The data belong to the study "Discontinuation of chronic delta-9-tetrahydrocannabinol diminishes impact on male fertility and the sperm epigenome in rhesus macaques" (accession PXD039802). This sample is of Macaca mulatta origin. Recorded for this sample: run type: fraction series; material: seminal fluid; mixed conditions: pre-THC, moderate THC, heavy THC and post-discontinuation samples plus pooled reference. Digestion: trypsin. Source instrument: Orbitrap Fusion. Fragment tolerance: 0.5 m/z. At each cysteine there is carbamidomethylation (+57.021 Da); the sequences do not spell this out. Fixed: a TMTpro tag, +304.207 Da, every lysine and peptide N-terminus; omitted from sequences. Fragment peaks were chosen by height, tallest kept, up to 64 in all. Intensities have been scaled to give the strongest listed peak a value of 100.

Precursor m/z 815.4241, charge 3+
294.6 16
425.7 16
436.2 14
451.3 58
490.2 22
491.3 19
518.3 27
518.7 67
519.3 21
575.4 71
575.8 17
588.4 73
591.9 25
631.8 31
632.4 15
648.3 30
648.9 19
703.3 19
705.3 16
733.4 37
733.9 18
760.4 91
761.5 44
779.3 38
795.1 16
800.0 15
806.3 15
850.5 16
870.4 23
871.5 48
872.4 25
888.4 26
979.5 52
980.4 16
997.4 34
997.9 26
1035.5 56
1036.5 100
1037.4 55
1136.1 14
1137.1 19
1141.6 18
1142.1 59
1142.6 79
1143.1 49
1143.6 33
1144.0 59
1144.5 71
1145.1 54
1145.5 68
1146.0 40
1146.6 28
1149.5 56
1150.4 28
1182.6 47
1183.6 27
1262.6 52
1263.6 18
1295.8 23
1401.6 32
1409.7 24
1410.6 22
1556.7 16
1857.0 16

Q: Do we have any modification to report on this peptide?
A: No, nothing to report.

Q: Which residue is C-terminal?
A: That is lysine (K).

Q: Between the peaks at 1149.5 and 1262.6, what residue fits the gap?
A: A gap of 113.1 fits leucine or isoleucine (L/I), residue mass 113.1.

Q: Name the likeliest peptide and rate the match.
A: {"GECQAEGILFFQGDHK": 0.99}

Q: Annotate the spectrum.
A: {"1036.5": "b7", "760.4": "y4", "588.4": "y2", "575.4": "b8^2", "451.3": "y1", "1035.5": "y6", "1149.5": "b8", "1037.4": "b7 13C", "979.5": "b6", "1262.6": "b9", "871.5": "b13^2", "1182.6": "y7", "761.5": "y4 13C", "779.3": "b4", "733.4": "y10^2", "997.4": "b15^2", "631.8": "b9^2", "648.3": "y8^2", "1150.4": "b8 13C", "518.3": "y6^2", "1183.6": "y7 13C", "888.4": "y5", "591.9": "y7^2", "1409.7": "b10", "870.4": "y5-H2O", "1295.8": "y8", "1410.6": "b10 13C", "490.2": "b6^2", "703.3": "y3", "1263.6": "b9 13C", "850.5": "b5", "294.6": "y2^2", "425.7": "b5^2", "705.3": "b10^2 or y9^2", "1556.7": "b11", "1857.0": "b14", "980.4": "b6 13C"}

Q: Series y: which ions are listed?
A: y1, y2, y3, y4, y5, y6, y7, y8 and y10.

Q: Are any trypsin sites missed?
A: No missed cleavages.